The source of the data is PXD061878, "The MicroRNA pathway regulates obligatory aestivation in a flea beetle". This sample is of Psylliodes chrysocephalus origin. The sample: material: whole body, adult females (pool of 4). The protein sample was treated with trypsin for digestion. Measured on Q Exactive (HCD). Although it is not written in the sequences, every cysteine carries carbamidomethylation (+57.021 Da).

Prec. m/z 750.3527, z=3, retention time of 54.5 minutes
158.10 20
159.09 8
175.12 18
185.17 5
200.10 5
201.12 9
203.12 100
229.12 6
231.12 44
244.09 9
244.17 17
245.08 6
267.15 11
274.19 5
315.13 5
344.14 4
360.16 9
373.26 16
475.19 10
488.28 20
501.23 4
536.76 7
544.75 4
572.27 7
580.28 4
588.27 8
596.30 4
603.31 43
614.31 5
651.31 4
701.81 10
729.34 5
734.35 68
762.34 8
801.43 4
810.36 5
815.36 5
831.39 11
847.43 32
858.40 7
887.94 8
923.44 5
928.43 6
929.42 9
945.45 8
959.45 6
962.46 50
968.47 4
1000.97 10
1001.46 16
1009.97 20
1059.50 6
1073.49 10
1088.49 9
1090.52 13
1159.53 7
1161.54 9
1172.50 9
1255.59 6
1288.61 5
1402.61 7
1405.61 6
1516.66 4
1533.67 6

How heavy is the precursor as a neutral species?
Taking the proton mass 1.00728 off the m/z and then multiplying by 3 gives 2248.036 Da.

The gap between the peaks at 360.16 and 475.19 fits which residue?
Difference 115.03, in line with aspartate (D) (residue mass 115.03).

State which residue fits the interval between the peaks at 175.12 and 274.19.
Spacing 99.07 -> valine (V), residue mass 99.07.

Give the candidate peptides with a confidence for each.
#1 MVEDLKQDEAQDLMDDVVR 99%

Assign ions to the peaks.
175.12 y1
200.10 AQ internal
201.12 VE-28 internal
203.12 a2
229.12 VE internal
231.12 b2
244.09 QD internal
245.08 ED internal
274.19 y2
315.13 AQD internal
344.14 VED internal
360.16 b3
373.26 y3
475.19 b4
488.28 y4
501.23 KQDE internal
536.76 y9-18^2
544.75 b9^2
572.27 y10-18^2
580.28 b10^2
588.27 b5
603.31 y5
701.81 b12^2
734.35 y6
815.36 b14-17^2
831.39 y14^2
847.43 y7
887.94 y15^2
945.45 y16^2
959.45 b8
962.46 y8
1000.97 y17-18^2
1001.46 y17-17^2
1009.97 y17^2
1059.50 y18^2
1073.49 y9-17
1088.49 b9
1090.52 y9
1159.53 b10
1161.54 y10
1402.61 b12
1405.61 y12
1516.66 y13-17
1533.67 y13

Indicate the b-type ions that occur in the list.
b2, b3, b4, b5, b8, b9, b10 and b12.

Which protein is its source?
Uncharacterized protein (PSYICH_LOCUS1702, A0A9P0CBI3), residues 151 to 169.

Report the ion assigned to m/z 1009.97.
That's y17^2 at m/z 1009.97, in other words the last 17 residues (EDLKQDEAQDLMDDVVR), charge 2+.

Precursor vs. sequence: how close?
m/z calculated: 750.3523. Resulting error: +0.5 ppm.